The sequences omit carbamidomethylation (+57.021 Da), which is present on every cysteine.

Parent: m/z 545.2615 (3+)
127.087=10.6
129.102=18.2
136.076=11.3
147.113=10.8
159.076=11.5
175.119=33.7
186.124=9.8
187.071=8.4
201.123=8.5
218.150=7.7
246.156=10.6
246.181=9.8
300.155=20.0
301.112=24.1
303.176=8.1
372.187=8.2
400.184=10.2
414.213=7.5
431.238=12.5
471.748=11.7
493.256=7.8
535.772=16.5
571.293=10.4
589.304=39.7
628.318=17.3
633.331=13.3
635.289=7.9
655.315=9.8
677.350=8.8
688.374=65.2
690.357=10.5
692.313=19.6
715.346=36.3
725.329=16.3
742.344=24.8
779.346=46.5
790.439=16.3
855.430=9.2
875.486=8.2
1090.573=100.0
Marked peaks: y1 at 175.119, y2 at 303.176, y3 at 431.238, y5 at 635.289, y6 at 692.313, y7 at 779.346, b5 at 655.315, b6 at 742.344, b7 at 855.430, y3-NH3 at 414.213, y5-CH4SO at 571.293, y6-CH4SO at 628.318, y7-CH4SO at 715.346
Proposed peptide: DK[+43.0058]RPDSLSGGM[+15.9949]QQR
Estimated probability: 0.80
Other contenders: [+43.0058]-DKRPDSLSGGM[+15.9949]QQR - 0.05

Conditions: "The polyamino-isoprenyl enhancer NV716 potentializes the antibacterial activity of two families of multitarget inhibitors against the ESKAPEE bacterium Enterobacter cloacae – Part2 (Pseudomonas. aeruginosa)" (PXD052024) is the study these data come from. The material is from Pseudomonas aeruginosa BWHPSA046. Experimental condition: strain: PAO1; material: total cell lysate; extract: streptavidin enrichment of desthiobiotin-clicked proteins. Proteins were proteolysed with trypsin. Data were collected on Q Exactive Plus. Fragment m/z values are singly charged equivalents where a charge could be assigned, and as recorded otherwise.